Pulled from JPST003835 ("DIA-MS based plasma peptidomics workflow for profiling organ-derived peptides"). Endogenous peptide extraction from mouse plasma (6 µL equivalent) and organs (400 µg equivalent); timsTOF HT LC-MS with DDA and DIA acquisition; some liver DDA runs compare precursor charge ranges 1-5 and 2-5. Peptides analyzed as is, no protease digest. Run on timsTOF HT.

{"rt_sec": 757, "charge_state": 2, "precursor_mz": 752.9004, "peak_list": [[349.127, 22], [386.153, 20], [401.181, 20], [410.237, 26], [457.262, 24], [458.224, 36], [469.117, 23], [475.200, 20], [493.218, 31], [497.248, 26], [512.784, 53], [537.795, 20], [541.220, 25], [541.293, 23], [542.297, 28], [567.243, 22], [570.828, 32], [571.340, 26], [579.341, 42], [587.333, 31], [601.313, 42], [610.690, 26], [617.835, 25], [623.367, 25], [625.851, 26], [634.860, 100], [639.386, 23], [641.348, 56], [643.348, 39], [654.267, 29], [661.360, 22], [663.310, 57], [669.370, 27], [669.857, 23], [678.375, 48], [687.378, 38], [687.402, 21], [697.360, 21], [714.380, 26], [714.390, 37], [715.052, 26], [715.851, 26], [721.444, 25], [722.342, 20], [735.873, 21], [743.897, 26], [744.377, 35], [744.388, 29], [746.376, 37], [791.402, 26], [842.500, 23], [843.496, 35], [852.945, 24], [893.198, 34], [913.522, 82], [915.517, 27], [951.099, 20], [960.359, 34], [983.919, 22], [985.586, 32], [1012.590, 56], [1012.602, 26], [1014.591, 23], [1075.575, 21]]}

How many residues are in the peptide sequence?
Length: 13 residues.

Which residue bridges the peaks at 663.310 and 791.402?
The difference is 128.092, which corresponds to lysine (K), residue mass 128.095.

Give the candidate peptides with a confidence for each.
TRQSLQKAVQQSM
Match confidence: 95%

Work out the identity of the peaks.
457.262 b(8)++ | 475.200 y(4)-H2O | 570.828 b(10)++ | 625.851 b(11)-H2O++ | 634.860 b(11)++ | 663.310 y(6) | 669.370 b(12)-H2O++ | 669.857 b(12)-NH3++ | 678.375 b(12)++ | 697.360 b(6)-NH3 | 714.390 b(6) | 743.897 parent-H2O++ | 744.388 parent-NH3++ | 791.402 y(7) | 842.500 b(7) | 913.522 b(8) | 1012.590 b(9)

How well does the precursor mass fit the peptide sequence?
Since the calculated m/z is 752.8987, the error works out to +2.3 ppm.

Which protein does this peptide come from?
Tax1-binding protein 3 (Tax1bp3, Q9DBG9), residues 110 to 122.

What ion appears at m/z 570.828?
m/z 570.828 is b(10)++: the first 10 residues (TRQSLQKAVQ), charge 2+.